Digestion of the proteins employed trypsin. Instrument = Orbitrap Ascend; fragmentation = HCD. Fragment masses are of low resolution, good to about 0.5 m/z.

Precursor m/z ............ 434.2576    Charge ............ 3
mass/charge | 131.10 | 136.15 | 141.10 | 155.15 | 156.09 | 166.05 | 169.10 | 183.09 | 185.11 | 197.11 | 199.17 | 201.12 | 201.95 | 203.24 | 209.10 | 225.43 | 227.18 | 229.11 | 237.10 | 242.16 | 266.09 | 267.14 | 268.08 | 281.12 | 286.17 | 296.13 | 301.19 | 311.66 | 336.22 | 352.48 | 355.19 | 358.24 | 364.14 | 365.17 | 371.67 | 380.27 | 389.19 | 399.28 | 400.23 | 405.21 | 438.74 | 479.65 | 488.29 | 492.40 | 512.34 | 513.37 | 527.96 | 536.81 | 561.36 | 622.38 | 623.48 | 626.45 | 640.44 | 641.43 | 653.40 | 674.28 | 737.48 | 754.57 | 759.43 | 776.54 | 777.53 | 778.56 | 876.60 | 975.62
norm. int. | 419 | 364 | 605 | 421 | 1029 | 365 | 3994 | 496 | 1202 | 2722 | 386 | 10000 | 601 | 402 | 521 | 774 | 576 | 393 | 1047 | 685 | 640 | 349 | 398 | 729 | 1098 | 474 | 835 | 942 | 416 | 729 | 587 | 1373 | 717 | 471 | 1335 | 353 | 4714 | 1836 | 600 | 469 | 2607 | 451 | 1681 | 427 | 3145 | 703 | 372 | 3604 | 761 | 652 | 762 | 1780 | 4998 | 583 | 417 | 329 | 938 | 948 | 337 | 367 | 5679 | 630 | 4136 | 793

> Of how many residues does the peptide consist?
Its length is 11 residues.

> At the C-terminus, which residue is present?
The residue is arginine (R).

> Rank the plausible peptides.
  DIPVVHQLLTR(+10.01) (confidence 99%)

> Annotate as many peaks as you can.
185.11: y1
286.17: y2
399.28: y3
512.34: y4
640.44: y5
777.53: y6
389.19: y6^2
876.60: y7
438.74: y7^2
975.62: y8
488.29: y8^2
536.81: y9^2
358.24: y9^3
229.11: b2
622.38: y5-H2O
311.66: y5-H2O^2
759.43: y6-H2O
201.12: a2
400.23: y3 iso1
513.37: y4 iso1
641.43: y5 iso1
778.56: y6 iso1

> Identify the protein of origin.
Glycylpeptide N-tetradecanoyltransferase 1 (NMT1, P30419), residues 345 to 355.

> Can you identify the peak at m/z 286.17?
The identity of the m/z 286.17 peak is y2: the last 2 residues (TR), charge 1+.

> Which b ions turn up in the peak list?
b2.

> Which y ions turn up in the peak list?
y1, y2, y3, y4, y5, y6, y7, y8 and y9.